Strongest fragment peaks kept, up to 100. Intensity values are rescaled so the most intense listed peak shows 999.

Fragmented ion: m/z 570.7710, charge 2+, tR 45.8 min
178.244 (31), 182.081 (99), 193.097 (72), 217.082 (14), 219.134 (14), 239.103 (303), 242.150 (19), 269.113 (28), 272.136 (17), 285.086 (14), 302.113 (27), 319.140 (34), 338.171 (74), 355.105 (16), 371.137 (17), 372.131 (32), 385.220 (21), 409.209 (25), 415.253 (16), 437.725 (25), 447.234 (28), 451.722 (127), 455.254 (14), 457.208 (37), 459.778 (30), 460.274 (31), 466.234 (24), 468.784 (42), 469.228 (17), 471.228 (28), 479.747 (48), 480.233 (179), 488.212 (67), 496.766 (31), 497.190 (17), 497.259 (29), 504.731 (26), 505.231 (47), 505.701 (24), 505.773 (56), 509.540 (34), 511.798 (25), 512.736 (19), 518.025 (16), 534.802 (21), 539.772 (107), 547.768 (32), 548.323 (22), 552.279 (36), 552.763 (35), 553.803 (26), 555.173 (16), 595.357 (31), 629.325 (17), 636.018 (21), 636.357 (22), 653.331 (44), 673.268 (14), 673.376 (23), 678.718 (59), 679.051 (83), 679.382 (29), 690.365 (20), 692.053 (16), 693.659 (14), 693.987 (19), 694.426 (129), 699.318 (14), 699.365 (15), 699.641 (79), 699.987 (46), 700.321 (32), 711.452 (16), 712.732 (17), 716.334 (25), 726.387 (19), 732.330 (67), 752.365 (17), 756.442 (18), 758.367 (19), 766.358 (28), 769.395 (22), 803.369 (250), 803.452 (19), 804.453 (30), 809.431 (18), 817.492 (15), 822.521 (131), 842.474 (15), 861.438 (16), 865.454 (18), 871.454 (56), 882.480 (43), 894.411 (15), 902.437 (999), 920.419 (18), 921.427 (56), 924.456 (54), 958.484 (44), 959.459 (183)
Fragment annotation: y1+ = 182.081; y2+ = 239.103; y3+ = 338.171; y4+ = 409.209; y6+ = 653.331; y7+ = 809.431; y8+ = 924.456; b2+ = 217.082; b4+ = 488.212; b6+ = 732.330; b7+ = 803.369; b8+ = 902.437; b8++ = 451.722; b9+ = 959.459; b9++ = 480.233; b9-H2O++ = 471.228; int. DR = 272.136
Putative peptide: SEDRPFAVGY
P(correct): 0.99
Elemental formula: C51H73N13O17 | Monoisotopic mass: 1139.5247 Da | Mass error: +2.4 ppm | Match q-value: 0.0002 | From protein: Probable E3 ubiquitin-protein ligase HERC1 (HERC1, Q15751) | Location: 3592-3601 | Order not fixed by the main ion series: S1-E2, P5-F6

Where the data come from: The sample material stems from Homo sapiens. Enzyme field: none; sample not digested. The experiment used CID for fragmentation.